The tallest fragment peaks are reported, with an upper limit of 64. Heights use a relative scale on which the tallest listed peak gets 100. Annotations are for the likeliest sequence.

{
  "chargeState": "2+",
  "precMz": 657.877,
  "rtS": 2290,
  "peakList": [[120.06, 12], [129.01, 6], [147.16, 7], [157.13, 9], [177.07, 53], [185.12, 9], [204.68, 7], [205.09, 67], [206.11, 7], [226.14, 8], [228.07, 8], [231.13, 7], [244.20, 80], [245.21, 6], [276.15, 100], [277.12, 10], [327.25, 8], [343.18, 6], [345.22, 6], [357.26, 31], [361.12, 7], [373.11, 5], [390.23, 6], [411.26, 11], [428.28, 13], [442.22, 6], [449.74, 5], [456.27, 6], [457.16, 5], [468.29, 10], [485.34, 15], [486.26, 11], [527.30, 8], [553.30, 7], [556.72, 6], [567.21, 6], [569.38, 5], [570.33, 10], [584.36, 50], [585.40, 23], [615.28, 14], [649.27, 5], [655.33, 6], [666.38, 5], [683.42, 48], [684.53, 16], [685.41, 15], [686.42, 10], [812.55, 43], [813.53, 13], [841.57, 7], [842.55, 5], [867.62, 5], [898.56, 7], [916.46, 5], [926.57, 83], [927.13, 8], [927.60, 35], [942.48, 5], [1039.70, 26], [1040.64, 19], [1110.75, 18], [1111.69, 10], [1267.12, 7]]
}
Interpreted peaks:
- 147.16: y1+ +K
- 244.20: y2+ +P
- 357.26: y3+ +L
- 485.34: y4+ +Q
- 584.36: y5+ +V
- 683.42: y6+ +V
- 812.55: y7+ +E
- 926.57: y8+ +N
- 1039.70: y9+ +L
- 1110.75: y10+ +A
- 205.09: b2+ +GF
- 276.15: b3+ +A
- 226.14: y2-H2O+
- 468.29: y4-NH3+
- 666.38: y6-NH3+
- 615.28: b6-NH3+
- 177.07: a2+
- 120.06: immonium F
- 585.40: y5+ 13C
- 684.53: y6+ 13C
- 813.53: y7+ 13C
- 1040.64: y9+ 13C
- 1111.69: y10+ 13C
Top hit: GFALNEVVQLPK - 0.99
Modifications: none | Elemental formula: C61H99N15O17 | Theoretical neutral mass: 1313.7343 Da | Cleavages seen: 10 of 11 | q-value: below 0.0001 | Protein: Large ribosomal subunit protein uL1 (rpl1, A9A579) | Residues: 41-52 | Neutral mass: 1313.739 Da | Order not shown by the fragments: G1-F2

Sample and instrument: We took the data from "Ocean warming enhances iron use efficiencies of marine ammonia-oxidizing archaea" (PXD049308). Source species: Nitrosopumilus maritimus SCM1. Digestion protease: trypsin. Instrument of acquisition: Orbitrap Fusion. Fragments were measured at unit resolution, so match them within 0.5 m/z.